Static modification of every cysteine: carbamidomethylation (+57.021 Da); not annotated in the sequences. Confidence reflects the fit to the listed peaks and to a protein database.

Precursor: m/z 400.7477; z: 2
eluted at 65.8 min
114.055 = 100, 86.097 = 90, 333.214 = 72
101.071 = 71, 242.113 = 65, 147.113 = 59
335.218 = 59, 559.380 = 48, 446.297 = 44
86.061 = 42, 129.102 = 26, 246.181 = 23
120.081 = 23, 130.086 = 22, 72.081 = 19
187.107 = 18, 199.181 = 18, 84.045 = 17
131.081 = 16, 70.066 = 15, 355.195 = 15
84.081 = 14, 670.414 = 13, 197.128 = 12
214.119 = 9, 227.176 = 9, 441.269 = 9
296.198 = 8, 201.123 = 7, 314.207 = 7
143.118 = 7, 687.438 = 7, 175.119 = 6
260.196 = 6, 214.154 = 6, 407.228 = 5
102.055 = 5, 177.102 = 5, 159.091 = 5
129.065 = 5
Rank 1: [Acetyl]-AQLISVK [99%]
Theoretical neutral mass: 799.4804 Da
Matched intensity: 87%
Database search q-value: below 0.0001
Measured neutral mass: 799.481 Da
Peak annotations: 114.055 b1 | 86.097 imm(L/I) | 333.214 y3 | 101.071 imm(Q) | 242.113 b2 | 147.113 y1 | 335.218 y6-H2O 2+ | 559.380 y5 | 446.297 y4 | 86.061 a1 | 129.102 y1-H2O | 246.181 y2 | 130.086 y1-NH3 | 72.081 imm(V) | 187.107 internal SV | 199.181 internal LI-CO | 84.045 imm(Q-NH3) | 355.195 b3 | 84.081 imm(K-NH3) | 670.414 y6-NH3 | 214.119 a2 | 227.176 internal LI | 296.198 internal LIS-H2O | 201.123 internal IS | 314.207 internal LIS | 687.438 y6

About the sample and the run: Origin (species): Nasonia vitripennis. Proteolytic enzyme: trypsin. These spectra were measured on Q Exactive HF.